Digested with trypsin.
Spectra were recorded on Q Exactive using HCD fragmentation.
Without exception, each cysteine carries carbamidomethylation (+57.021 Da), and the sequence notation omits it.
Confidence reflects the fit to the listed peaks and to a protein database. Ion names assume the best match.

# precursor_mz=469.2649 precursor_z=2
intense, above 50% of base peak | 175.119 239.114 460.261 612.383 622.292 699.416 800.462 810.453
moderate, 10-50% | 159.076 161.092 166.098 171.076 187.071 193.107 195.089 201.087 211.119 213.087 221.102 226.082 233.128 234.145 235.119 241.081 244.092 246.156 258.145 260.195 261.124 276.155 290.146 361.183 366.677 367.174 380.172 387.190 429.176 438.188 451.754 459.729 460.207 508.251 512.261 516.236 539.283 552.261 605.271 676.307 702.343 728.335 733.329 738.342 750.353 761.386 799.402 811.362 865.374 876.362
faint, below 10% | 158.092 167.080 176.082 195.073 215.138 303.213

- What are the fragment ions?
  y1-NH3 158.092
y1 175.119
a2 211.119
b2-H2O 221.102
b2 239.114
prec-H2O++ 460.261
y5 612.383
y6 699.416
y7 800.462

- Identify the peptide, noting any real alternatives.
  HTSPVQIR, probability 98%

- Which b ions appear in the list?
  b2.

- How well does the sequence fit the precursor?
  The theoretical value, m/z 469.2643, yields a relative error of +1.2 ppm.

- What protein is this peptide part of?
  Phenylalanine--tRNA ligase alpha subunit (pheS, O67087), residues 169 to 176.